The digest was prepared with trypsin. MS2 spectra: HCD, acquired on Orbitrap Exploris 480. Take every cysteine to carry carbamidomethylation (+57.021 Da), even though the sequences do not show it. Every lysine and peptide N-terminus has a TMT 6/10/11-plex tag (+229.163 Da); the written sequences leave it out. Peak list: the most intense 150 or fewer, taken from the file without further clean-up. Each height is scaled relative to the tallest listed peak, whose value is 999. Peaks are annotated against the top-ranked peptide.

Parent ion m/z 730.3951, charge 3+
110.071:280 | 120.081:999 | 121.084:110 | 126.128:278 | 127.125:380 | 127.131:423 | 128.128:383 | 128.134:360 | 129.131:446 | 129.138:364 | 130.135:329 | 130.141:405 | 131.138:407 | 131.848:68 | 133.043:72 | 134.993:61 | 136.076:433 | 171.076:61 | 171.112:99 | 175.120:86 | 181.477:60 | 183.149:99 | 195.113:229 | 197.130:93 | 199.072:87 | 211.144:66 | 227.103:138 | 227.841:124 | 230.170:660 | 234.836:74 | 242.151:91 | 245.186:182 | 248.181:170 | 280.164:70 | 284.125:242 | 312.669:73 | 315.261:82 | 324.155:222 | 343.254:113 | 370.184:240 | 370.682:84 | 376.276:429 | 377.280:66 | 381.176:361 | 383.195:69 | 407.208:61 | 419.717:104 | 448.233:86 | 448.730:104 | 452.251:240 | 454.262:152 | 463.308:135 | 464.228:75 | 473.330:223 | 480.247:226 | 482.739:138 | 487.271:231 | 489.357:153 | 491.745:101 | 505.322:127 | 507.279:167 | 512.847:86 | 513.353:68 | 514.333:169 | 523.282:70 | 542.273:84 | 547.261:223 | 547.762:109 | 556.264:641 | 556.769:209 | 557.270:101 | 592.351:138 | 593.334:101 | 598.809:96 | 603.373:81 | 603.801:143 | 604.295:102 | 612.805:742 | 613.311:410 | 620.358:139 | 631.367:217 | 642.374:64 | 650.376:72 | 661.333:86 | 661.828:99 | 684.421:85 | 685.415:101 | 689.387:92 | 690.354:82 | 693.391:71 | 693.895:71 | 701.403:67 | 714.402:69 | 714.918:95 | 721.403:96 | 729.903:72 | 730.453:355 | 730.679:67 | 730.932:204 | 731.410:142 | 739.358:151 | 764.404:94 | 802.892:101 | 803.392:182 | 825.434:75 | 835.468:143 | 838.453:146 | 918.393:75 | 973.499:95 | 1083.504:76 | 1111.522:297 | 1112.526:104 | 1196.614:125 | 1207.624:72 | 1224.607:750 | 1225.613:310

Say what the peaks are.
245.186 = y2, 487.271 = b3, 312.669 = b4^2, 739.358 = b5, 370.184 = b5^2, 419.717 = b6^2, 491.745 = b8^2, 1111.522 = b9, 556.264 = b9^2, 1224.607 = b10, 612.805 = b10^2, 661.333 = b11^2, 802.892 = b14^2, 482.739 = b8-H2O^2, 547.261 = b9-H2O^2, 603.801 = b10-H2O^2, 1196.614 = a10, 242.151 = int LGA, 284.125 = int PEG, 324.155 = int PPE, 381.176 = int PPEG, 383.195 = int PEGV, 480.247 = int PPEGV, 593.334 = int PPEGVL, 110.071 = imm. H, 230.170 = intact tag, 126.128 = reporter ion, 127.125 = reporter ion, 127.131 = reporter ion, 128.128 = reporter ion, 128.134 = reporter ion, 129.131 = reporter ion, 129.138 = reporter ion, 130.135 = reporter ion, 130.141 = reporter ion, 131.138 = reporter ion, 370.682 = b5^2+i, 547.762 = b9-H2O^2+i, 556.769 = b9^2+i, 557.270 = b9^2+2i, 613.311 = b10^2+i, 803.392 = b14^2+i, 1112.526 = b9+i, 1225.613 = b10+i

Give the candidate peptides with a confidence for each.
AADHDVGSELPPEGVLGALL
Estimated confidence: 99%

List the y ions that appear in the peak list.
y2.